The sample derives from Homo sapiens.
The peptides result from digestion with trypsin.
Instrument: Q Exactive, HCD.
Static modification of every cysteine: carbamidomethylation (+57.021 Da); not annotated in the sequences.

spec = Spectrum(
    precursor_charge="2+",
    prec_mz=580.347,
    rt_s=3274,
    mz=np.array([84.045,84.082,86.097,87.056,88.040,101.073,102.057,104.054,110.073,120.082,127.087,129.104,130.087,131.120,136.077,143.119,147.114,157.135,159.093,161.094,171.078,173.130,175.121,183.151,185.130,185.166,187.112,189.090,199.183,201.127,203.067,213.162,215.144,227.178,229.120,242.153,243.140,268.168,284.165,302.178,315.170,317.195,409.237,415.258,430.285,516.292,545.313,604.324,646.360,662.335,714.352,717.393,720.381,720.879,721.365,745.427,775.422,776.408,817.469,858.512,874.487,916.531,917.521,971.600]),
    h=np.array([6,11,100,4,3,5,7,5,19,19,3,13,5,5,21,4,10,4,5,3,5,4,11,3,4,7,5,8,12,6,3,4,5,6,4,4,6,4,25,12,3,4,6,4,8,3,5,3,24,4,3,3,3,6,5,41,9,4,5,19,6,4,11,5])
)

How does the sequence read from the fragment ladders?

Neutral mass 1158.679 Da (precursor m/z 580.347, 2+).

y series read C-terminus first; origin at water plus a proton (19.018):
y1 175.121: +156.103 = R
y3 317.195: +142.074 = perhaps A + A
y4 430.285: +113.090 = L/I
y5 545.313: +115.028 = D
y6 646.360: +101.047 = T
y7 745.427: +99.067 = V
y8 858.512: +113.085 = L/I
y9 971.600: +113.088 = L/I
From the last y ion up to MH+: 188.09 = a gap consistent with S + T

Take a proton (1.007) as the start and read the b series from the N-terminus:
b2 189.090: +188.083 = a gap consistent with S + T
b3 302.178: +113.088 = L/I
b4 415.258: +113.080 = L/I

These steps get as far as [gap 188.083]LLVTDL[gap 142.074]R, leaving the gaps open. L = Leu or Ile.

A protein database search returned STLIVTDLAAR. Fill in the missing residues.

188.083 = ST (calculated 188.080)
142.074 = AA (calculated 142.074)
The peptide's calculated mass is 1158.661 Da.

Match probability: 0.99
Annotation: immonium L/I at 86.097, immonium D at 88.040, internal LA-28 at 157.135, a2 at 161.094, b2-18 at 171.078, internal VT-28 at 173.130, y1 at 175.121, internal LA at 185.130, internal IV-28 at 185.166, b2 at 189.090, internal LI-28 at 199.183, internal VT at 201.127, internal IV at 213.162, internal LI at 227.178, internal DL at 229.120, b3-18 at 284.165, b3 at 302.178, y6-17^2+ at 315.170, y3 at 317.195, b4 at 415.258, y4 at 430.285, y5 at 545.313, y6 at 646.360, y7 at 745.427, y8 at 858.512, y9 at 971.600